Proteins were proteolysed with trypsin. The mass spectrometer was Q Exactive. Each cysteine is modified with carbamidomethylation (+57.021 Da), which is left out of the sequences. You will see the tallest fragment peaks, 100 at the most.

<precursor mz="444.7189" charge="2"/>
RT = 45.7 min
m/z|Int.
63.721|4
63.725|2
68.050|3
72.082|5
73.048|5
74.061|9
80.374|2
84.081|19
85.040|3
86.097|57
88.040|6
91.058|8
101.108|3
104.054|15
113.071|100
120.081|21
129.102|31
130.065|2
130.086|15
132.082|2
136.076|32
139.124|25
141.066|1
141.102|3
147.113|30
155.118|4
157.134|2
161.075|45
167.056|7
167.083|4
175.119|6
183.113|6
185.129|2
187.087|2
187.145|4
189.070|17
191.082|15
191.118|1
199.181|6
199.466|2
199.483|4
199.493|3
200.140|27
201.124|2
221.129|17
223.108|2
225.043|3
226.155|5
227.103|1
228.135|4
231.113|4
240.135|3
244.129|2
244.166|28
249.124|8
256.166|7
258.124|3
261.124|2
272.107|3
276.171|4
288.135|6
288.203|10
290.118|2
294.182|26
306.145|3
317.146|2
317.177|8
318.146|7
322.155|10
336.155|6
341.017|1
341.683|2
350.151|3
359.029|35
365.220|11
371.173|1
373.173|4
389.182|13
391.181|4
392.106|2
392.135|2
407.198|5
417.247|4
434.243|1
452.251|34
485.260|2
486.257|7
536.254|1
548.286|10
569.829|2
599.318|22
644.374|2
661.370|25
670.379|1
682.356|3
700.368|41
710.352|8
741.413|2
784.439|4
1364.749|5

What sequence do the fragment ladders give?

The precursor m/z of 444.7189 at charge 2+ translates to a neutral mass of 887.423 Da.

y ions, from the C-terminus, starting at water plus a proton (19.018):
y1 147.113: +128.095 = K
y2 294.182: +147.069 = F
y3 365.220: +71.038 = A
y4 452.251: +87.031 = S
y5 599.318: +147.067 = F
y6 700.368: +101.050 = T
Gap between the last y ion and the whole peptide (MH+): 188.06 = maybe G + M, or S + T; order not shown

b ions, from the N-terminus, starting at a proton (1.007):
b2 189.070: +188.063 = maybe G + M, or S + T; order not shown
b3 290.118: +101.048 = T

What the steps support is (188.063 Da)TFSAFK; they leave the rest open.

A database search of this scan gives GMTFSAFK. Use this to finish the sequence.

GM accounts for the 188.063 gap (calc. 188.062).
Calculated mass 887.421 Da; observed 887.423 Da.

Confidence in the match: very high, 99%
Ion assignments: imm(T) at 74.06, imm(K-NH3) at 84.08, imm(K) at 101.11, imm(M) at 104.05, imm(F) at 120.08, y1-H2O at 129.10, y1-NH3 at 130.09, y1 at 147.11, a2 at 161.08, b2 at 189.07, b3-H2O at 272.11, y2-H2O at 276.17, int. FSA-H2O at 288.14, b3 at 290.12, y2 at 294.18, int. FSA at 306.15, int. TFS-H2O at 318.15, int. TFS at 336.16, y6-H2O²⁺ at 341.68, y3 at 365.22, y4-H2O at 434.24, y4 at 452.25, y5 at 599.32, y6-H2O at 682.36, y6 at 700.37